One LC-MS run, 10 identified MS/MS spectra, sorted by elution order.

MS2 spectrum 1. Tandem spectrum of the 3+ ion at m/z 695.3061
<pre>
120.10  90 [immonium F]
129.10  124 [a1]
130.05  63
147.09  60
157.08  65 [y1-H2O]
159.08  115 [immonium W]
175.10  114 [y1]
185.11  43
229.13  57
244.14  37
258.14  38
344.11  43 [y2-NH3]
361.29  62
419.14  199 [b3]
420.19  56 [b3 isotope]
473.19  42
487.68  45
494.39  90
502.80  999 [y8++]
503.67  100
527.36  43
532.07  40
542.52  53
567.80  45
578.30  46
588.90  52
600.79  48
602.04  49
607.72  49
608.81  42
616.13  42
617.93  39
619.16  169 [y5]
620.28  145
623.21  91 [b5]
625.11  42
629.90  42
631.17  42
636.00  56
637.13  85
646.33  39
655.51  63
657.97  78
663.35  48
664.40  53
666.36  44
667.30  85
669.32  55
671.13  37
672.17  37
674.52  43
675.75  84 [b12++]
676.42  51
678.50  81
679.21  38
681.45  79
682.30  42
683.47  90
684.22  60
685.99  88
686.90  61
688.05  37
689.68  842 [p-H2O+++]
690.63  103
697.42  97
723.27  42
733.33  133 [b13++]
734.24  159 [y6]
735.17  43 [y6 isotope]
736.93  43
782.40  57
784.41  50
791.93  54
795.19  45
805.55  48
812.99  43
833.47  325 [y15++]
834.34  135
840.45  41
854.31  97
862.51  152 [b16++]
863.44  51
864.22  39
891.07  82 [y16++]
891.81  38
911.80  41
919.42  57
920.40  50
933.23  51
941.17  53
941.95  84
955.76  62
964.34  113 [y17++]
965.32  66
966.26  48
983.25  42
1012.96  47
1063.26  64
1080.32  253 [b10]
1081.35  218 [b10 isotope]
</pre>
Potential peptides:
1) RFDGFGNNGDNRDSGNWR [99%]
Molecular formula: C86H122N32O30 | Calculated monoisotopic mass: 2082.9005 Da | Error: -1.9 ppm | Matched intensity: 50% | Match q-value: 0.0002 | From protein: Eukaryotic initiation factor 4B (eIF4B, Q7PLL3) | Protein positions: 169-186 | Taxon: Drosophila melanogaster | Observed mass: 2082.896 Da

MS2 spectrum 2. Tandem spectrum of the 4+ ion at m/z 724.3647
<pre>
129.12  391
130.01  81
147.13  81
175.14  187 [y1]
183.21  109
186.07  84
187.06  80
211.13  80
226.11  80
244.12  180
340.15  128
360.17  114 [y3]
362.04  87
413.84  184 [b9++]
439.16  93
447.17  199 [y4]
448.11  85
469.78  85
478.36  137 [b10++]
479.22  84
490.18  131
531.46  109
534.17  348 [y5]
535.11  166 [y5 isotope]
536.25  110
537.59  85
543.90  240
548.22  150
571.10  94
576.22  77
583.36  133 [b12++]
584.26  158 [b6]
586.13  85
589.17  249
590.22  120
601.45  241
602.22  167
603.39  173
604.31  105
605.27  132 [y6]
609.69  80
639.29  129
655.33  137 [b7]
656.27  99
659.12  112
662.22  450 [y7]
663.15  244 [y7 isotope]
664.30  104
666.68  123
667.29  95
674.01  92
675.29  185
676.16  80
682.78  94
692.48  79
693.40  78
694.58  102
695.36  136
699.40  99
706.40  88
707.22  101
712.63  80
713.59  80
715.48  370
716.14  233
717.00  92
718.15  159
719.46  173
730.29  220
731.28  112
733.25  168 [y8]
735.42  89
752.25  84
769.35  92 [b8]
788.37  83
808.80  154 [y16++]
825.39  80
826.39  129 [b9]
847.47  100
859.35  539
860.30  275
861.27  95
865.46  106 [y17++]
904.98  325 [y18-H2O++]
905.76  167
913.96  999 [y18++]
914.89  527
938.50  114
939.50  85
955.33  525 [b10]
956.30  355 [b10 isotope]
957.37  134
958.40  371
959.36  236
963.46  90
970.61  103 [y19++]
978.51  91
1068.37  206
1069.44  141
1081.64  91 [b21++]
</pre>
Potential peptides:
1) KLAEAAANGEIPLEVHTESSNAGASSANR [99%]
Molecular formula: C119H196N38O46 | Calculated monoisotopic mass: 2893.4166 Da | Error: +4.5 ppm | Matched intensity: 34% | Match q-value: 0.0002 | Observed mass: 2893.430 Da

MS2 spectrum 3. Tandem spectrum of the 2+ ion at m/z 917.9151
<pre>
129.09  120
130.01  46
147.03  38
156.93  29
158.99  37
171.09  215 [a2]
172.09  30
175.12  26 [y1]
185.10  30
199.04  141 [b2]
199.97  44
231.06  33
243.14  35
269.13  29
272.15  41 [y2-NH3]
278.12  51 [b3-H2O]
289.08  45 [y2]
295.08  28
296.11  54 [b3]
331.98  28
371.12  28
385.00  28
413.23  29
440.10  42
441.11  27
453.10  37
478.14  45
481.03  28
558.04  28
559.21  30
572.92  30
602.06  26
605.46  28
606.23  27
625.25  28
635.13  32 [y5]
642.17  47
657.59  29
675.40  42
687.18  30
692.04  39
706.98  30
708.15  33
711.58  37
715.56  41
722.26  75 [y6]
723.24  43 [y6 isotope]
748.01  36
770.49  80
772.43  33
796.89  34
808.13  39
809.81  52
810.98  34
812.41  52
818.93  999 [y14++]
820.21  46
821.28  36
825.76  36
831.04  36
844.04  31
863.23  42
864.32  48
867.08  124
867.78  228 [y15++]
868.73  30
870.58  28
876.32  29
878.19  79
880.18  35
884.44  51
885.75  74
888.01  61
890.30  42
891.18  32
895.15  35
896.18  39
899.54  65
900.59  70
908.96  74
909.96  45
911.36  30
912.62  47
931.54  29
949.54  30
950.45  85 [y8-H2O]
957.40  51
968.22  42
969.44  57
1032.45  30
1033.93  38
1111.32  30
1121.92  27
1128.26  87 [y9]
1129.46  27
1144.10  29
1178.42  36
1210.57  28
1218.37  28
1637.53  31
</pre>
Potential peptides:
1) TPPPSQVC[Carbamidomethyl]FVSGC[Carbamidomethyl]ENR [99%]
Molecular formula: C76H119N23O26S2 | Calculated monoisotopic mass: 1833.8138 Da | Error: +1.0 ppm | Matched intensity: 38% | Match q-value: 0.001 | Observed mass: 1833.816 Da

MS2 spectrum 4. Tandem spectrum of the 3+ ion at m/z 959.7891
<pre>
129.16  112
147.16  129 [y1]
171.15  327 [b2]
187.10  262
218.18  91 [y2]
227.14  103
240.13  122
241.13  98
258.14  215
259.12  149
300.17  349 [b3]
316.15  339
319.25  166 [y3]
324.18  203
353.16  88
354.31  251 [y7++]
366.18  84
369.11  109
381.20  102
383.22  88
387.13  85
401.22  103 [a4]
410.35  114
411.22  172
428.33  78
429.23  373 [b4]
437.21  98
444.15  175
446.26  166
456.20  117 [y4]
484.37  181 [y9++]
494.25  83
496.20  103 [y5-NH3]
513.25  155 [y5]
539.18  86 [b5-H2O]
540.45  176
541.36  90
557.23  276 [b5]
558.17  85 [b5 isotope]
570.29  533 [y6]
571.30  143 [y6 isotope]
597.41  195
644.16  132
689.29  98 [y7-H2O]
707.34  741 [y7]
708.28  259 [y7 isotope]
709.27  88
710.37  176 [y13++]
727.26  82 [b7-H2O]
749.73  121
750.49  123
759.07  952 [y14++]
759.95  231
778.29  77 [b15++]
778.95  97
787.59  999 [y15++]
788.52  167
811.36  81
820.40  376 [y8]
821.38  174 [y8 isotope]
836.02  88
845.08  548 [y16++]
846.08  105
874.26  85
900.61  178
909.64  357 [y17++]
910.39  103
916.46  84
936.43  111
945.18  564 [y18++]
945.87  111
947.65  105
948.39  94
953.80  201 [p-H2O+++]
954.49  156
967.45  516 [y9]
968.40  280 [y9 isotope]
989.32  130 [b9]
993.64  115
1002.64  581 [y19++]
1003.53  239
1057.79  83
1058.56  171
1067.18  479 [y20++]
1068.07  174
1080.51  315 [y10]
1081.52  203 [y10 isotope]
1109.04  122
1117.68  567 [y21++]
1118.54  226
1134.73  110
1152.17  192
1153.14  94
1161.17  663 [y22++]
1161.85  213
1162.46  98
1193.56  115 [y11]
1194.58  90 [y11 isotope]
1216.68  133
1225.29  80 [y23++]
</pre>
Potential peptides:
1) IGEEQSTEDAEDGPPELLFIHGGHTAK [99%]
Molecular formula: C124H189N33O46 | Calculated monoisotopic mass: 2876.3464 Da | Error: -0.3 ppm | Matched intensity: 63% | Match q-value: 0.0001 | From protein: Chromatin assembly factor 1 p55 subunit (Caf1-55, Q24572) | Protein positions: 354-380 | Taxon: Drosophila melanogaster | Observed mass: 2876.345 Da

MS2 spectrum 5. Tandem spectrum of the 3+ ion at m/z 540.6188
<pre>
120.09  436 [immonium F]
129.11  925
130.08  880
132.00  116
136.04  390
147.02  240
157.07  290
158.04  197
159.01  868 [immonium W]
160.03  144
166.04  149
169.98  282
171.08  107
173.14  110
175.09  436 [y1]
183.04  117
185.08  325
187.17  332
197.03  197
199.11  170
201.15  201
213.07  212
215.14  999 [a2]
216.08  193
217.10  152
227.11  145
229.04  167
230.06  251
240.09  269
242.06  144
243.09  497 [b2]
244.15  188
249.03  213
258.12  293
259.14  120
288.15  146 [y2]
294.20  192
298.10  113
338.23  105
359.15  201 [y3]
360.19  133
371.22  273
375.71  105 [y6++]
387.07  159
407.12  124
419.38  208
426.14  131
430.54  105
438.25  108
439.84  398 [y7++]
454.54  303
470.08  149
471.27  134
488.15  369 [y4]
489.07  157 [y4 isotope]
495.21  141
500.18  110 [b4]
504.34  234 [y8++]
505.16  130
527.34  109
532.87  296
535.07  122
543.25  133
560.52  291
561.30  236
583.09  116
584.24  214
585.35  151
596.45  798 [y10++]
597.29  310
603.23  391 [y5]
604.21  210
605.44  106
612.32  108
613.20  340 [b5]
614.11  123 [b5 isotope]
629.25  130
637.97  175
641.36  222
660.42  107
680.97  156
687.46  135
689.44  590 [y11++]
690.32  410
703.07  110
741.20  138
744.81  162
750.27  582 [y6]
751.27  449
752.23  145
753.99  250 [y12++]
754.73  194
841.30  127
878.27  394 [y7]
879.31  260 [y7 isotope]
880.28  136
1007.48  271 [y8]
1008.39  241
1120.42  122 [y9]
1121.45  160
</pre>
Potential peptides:
1) LEWALEKFDEALR [99%]
Molecular formula: C75H114N18O22 | Calculated monoisotopic mass: 1618.8355 Da | Error: -0.6 ppm | Matched intensity: 37% | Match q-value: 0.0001 | From protein: Pre-mRNA-processing factor 6 (Prp6, Q9VVU6) | Protein positions: 674-686 | Taxon: Drosophila melanogaster | Observed mass: 1618.835 Da

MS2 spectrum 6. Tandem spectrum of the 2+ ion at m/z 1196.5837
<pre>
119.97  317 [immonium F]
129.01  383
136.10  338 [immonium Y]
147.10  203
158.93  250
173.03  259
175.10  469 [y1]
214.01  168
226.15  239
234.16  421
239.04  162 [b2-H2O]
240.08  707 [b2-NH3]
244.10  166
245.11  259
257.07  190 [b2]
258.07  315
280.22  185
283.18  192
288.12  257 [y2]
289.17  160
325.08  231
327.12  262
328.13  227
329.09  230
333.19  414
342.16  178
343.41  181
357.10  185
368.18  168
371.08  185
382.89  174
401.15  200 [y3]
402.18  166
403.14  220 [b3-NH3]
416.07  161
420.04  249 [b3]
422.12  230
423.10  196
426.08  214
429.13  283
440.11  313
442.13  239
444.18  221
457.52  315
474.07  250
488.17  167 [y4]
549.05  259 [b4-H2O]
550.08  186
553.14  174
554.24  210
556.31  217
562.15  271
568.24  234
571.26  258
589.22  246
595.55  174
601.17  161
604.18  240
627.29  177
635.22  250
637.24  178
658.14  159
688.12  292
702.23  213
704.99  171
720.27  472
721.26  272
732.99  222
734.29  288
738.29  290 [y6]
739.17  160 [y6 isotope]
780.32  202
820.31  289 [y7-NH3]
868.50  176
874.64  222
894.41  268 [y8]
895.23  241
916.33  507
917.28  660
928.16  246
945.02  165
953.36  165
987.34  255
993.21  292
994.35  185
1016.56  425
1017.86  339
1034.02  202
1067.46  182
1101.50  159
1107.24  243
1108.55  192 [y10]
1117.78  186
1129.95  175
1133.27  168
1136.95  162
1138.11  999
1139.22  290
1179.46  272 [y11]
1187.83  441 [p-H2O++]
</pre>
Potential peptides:
1) QQYFGGSQMSVADVGVYSSLIR [99%]
Molecular formula: C105H162N28O34S | Calculated monoisotopic mass: 2391.1529 Da | Error: -0.0 ppm | Matched intensity: 21% | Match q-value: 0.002 | Observed mass: 2391.153 Da

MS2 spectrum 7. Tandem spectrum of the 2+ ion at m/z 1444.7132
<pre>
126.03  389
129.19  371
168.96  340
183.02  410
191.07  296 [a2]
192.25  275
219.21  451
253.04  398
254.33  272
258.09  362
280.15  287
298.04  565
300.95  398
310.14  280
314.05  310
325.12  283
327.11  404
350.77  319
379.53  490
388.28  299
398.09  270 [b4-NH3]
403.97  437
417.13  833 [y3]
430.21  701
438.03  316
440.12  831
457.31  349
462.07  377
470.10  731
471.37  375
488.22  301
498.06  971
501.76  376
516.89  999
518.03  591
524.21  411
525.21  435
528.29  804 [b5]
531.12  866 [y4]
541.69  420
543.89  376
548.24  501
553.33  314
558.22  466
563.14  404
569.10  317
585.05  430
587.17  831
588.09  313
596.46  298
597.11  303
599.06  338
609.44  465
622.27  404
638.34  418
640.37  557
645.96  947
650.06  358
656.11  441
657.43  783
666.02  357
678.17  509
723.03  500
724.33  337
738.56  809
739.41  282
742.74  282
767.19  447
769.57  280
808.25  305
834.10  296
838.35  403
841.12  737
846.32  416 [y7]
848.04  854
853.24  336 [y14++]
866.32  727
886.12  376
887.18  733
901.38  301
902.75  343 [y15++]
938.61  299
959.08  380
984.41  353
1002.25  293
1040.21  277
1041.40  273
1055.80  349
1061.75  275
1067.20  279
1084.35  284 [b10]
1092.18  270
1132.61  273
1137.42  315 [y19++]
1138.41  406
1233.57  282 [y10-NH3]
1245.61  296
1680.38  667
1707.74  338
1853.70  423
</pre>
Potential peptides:
1) AFVPISPEGWVPFNPQEFSDLNELR [90%]
Molecular formula: C135H194N32O39 | Calculated monoisotopic mass: 2887.4181 Da | Error: -2.2 ppm | Matched intensity: 12% | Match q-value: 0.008 | From protein: Membrane-associated protein Hem (Hem, P55162) | Protein positions: 813-837 | Taxon: Drosophila melanogaster | Observed mass: 2887.412 Da

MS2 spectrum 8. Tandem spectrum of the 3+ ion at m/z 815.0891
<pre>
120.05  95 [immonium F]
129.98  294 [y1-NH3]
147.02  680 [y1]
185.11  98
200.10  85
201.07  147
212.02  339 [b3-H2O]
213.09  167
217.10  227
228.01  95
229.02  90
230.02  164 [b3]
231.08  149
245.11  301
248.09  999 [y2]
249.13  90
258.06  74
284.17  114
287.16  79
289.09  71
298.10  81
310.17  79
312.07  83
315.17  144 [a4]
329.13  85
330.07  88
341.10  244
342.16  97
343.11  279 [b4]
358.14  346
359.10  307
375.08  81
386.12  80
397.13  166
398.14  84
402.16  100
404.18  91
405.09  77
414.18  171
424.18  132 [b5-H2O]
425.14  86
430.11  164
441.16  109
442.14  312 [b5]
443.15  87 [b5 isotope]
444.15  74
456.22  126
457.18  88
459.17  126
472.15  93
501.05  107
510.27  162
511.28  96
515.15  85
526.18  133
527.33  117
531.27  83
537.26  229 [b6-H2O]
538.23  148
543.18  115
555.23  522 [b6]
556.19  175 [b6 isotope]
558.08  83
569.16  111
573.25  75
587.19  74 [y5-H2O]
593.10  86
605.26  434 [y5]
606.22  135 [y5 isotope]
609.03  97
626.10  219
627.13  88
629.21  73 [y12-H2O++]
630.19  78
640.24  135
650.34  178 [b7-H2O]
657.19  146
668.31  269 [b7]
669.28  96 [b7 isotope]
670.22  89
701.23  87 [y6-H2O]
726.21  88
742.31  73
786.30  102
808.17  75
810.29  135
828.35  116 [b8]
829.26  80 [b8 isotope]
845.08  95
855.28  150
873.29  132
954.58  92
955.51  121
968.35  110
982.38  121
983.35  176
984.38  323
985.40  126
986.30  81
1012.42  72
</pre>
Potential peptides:
1) GTALVLIC[Carbamidomethyl]PQDGVESIANPFITQ [90%]
Molecular formula: C108H175N27O35S | Calculated monoisotopic mass: 2442.2465 Da | Error: -0.4 ppm | Matched intensity: 39% | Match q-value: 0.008 | Observed mass: 2442.245 Da

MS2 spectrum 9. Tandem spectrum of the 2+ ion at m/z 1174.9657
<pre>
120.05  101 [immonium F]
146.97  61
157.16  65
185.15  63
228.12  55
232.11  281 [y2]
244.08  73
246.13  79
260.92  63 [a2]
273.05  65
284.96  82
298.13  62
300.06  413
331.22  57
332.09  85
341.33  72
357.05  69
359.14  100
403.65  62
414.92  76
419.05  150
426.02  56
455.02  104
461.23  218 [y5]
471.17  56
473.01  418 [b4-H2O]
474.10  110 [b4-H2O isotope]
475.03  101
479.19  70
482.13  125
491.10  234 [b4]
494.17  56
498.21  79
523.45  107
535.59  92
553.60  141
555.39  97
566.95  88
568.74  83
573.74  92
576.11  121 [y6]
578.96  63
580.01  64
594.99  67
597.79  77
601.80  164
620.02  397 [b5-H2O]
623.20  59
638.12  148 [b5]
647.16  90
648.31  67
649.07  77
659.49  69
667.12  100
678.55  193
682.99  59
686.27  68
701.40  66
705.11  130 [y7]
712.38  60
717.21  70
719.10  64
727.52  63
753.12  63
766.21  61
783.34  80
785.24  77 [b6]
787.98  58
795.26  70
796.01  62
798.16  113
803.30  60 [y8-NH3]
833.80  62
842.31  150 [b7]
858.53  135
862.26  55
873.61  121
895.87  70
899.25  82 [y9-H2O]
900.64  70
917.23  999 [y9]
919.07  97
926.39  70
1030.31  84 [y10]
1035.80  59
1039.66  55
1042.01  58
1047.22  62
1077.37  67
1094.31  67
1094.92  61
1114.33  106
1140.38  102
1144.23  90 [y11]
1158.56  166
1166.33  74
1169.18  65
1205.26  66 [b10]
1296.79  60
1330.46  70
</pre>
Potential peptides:
1) [Acetyl]-MDDSFFGFDTNLPDEDGGDGR [99%]
Molecular formula: C99H137N25O40S | Calculated monoisotopic mass: 2347.9175 Da | Error: -0.3 ppm | Matched intensity: 36% | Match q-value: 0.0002 | Observed mass: 2347.917 Da

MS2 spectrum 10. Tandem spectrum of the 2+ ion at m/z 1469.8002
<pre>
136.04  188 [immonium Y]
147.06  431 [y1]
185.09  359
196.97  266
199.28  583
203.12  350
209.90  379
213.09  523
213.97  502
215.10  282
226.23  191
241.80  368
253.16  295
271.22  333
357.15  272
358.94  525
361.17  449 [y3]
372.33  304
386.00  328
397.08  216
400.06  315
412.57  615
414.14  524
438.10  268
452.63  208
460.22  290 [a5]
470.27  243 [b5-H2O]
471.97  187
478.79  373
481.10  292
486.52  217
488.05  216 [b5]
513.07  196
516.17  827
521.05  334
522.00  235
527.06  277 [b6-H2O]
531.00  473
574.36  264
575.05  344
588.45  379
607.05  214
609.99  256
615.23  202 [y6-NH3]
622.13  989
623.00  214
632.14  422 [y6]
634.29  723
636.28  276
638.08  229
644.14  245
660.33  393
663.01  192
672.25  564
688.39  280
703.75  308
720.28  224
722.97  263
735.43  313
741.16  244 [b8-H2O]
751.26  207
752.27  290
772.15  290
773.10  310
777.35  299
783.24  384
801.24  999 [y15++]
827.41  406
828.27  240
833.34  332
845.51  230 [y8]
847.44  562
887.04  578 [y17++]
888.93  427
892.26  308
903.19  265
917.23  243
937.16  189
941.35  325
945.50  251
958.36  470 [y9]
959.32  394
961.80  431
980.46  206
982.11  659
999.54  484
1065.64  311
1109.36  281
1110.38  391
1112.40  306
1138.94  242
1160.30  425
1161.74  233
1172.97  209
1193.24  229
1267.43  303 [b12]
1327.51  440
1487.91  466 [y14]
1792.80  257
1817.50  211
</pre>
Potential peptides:
1) STSIVGLTDEYTALESLSLINVGLTTLK [90%]
Molecular formula: C130H220N30O46 | Calculated monoisotopic mass: 2937.5798 Da | Error: +2.1 ppm | Matched intensity: 17% | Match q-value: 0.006 | Observed mass: 2937.586 Da

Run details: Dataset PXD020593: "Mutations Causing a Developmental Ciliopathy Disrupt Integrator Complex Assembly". The study's record names Drosophila melanogaster and Homo sapiens. Nuclear extracts, anti-FLAG agarose immunoprecipitation, S-Trap digestion with trypsin; nanoLC-MS/MS on C18 PepMap column, Orbitrap Fusion, positive mode top-speed DDA with ion-trap CID MS/MS, label free. Proteins were subjected to digestion with trypsin. The measurements were made on Orbitrap Fusion. Fragments were measured at unit resolution, so match them within 0.5 m/z.